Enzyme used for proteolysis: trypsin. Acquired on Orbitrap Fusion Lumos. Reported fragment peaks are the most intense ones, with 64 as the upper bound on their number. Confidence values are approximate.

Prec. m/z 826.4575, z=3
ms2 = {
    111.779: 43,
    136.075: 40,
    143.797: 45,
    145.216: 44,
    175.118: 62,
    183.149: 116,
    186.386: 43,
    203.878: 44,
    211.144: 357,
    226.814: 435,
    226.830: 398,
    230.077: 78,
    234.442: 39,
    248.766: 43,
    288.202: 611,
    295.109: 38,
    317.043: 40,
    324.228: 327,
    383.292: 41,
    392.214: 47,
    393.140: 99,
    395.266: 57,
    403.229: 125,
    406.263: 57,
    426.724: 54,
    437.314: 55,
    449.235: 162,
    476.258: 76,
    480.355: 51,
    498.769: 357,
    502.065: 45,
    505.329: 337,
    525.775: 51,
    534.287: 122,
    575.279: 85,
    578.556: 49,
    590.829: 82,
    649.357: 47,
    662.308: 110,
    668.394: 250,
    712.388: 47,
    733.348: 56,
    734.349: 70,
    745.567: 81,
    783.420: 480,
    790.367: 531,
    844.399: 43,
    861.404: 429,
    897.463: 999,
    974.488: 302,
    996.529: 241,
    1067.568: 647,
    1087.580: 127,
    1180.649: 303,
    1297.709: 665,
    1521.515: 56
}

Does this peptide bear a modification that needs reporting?
Yes, the peptide has a TMTpro tag on the N-terminus.

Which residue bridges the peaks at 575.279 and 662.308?
The observed gap, 87.029, agrees with the residue mass of serine (S), 87.032.

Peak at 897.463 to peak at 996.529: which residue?
That is a gap of 99.066, so it matches valine (V) (residue mass 99.068).

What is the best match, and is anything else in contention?
* (+304.21)-TVYDNVAIPLIIAGASGDDIR (0.99)

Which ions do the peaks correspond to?
136.075 Y immonium, 175.118 y1, 183.149 internal IP-CO, 211.144 internal IP, 230.077 internal DN, 288.202 y2, 324.228 internal IPL, 393.140 internal YDN, 395.266 internal AIPL, 403.229 y3, 406.263 b1, 437.314 internal IPLI, 505.329 b2, 575.279 y5, 649.357 y13²⁺, 662.308 y6, 668.394 b3, 733.348 y7, 783.420 b4, 790.367 y8, 861.404 y9, 897.463 b5, 974.488 y10, 996.529 b6, 1067.568 b7, 1087.580 y11, 1180.649 b8, 1297.709 y13

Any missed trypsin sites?
Zero.